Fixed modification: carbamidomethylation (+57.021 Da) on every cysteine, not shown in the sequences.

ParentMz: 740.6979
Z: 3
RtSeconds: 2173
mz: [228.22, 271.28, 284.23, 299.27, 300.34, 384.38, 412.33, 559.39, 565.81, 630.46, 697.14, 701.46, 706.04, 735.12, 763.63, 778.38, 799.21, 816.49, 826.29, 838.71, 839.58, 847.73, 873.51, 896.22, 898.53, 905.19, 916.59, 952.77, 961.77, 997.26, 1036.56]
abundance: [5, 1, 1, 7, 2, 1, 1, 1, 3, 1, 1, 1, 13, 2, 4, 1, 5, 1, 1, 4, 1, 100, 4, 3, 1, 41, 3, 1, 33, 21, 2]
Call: GGIAIDPADYSEDELERLTR (prob. 0.90)
Theoretical neutral mass: 2219.0706 Da | Observed mass: 2219.072 Da | Order taken from the database: G1-I3, Y10-R20
Peak annotations: 228.22 -> b3 | 299.27 -> b4 | 706.04 -> y11++ | 763.63 -> y12++ | 799.21 -> y13++ | 847.73 -> y14++ | 896.22 -> y15-H2O++ | 905.19 -> y15++ | 961.77 -> y16++ | 997.26 -> y17++

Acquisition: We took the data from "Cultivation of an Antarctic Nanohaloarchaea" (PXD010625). Sample conditions: run type: fraction series; organism: Candidatus Nanohaloarchaeum antarcticus with Halorubrum lacusprofundi (enrichment co-culture); material: cells (whole cell protein extract); extract: SDS-PAGE gel slice, in-gel trypsin digest; fraction: gel slice 52-95 kDa. Proteins were cut into peptides with trypsin. Spectrometer: Orbitrap Fusion Lumos. Expect fragment mass errors of up to 0.5 m/z.